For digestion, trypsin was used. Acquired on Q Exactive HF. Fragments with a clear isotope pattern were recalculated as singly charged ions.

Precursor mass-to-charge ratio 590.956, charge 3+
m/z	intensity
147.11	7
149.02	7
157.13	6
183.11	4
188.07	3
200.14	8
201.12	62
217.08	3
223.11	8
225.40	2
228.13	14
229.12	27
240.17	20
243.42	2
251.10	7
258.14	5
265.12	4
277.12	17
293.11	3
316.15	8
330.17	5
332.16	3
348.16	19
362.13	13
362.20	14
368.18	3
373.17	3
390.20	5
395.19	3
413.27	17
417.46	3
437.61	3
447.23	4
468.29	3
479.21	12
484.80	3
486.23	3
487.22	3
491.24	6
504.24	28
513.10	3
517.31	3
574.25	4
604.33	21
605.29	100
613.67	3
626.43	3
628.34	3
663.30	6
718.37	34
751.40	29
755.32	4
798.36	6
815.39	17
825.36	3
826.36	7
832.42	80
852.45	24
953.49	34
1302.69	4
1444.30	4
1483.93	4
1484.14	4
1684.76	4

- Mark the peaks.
  147.11 y1, 200.14 int IN-CO, 201.12 int EV-CO, 217.08 int SE, 223.11 a2, 228.13 int IN, 229.12 int EV, 251.10 b2, 258.14 y2-H2O, 277.12 int FE, 316.15 int SEV, 348.16 int FEA, 362.13 b3-H2O, 373.17 y3-NH3, 390.20 y3, 447.23 int VFEA, 479.21 b4, 486.23 y4-H2O, 487.22 y4-NH3, 504.24 y4, 605.29 y5, 718.37 y6, 755.32 b6, 798.36 a7, 815.39 y7-NH3, 826.36 b7, 832.42 y7

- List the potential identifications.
  YSEVFEAINITNNEK (0.99)

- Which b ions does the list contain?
  b2, b4, b6 and b7.